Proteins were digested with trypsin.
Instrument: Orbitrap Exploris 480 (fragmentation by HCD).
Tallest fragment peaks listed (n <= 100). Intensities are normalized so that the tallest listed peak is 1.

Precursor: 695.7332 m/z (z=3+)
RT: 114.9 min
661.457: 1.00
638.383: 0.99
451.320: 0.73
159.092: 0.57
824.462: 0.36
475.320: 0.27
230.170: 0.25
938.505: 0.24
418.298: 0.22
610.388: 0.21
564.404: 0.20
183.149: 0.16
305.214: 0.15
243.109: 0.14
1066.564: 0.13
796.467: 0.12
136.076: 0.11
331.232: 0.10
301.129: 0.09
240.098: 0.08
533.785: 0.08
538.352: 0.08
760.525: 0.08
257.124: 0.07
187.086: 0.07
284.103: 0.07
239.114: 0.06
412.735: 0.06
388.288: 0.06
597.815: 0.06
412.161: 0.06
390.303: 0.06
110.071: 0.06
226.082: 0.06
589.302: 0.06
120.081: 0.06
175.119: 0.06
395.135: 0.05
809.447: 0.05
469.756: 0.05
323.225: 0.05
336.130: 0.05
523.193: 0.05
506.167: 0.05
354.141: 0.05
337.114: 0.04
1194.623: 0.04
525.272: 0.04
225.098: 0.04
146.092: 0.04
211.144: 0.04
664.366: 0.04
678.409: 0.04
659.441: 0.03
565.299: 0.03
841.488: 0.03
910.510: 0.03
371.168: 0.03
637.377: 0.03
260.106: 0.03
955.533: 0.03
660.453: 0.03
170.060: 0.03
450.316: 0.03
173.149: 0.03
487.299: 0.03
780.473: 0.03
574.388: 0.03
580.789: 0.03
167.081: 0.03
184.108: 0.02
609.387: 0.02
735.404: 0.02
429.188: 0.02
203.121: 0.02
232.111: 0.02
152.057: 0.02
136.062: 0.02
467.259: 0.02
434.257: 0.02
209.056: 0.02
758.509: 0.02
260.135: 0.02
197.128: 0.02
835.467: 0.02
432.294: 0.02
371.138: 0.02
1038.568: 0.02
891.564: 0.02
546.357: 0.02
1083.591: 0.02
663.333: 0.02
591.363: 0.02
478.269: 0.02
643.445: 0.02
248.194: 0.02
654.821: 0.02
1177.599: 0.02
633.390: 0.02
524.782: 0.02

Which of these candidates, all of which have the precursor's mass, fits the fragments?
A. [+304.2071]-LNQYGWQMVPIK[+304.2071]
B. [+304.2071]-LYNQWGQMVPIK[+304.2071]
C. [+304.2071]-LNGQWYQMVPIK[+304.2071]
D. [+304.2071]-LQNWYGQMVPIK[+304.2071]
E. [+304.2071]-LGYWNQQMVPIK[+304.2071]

E fits best. The b and y ion matches total 9 for A, 9 for B, 9 for C, 10 for D and 13 for E.

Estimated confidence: 0.99
What each peak is: y3 (661.457); b3 (638.383); y1 (451.320); imm. W (159.092); b4 (824.462); b2 (475.320); b5 (938.505); b1 (418.298); a3 (610.388); y2 (564.404); PI-CO internal (183.149); intact tag (305.214); NQ internal (243.109); b6 (1066.564); a4 (796.467); imm. Y (136.076); y3^2+ (331.232); WN internal (301.129); y4 (760.525); QQ internal (257.124); a1 (390.303); b7 (1194.623); PI internal (211.144); a5 (910.510); NQQ internal (371.168); QM internal (260.106); WNQ internal (429.188); QM-CO internal (232.111); VP internal (197.128); a6 (1038.568); y5 (891.564); y3-H2O (643.445); b7-NH3 (1177.599)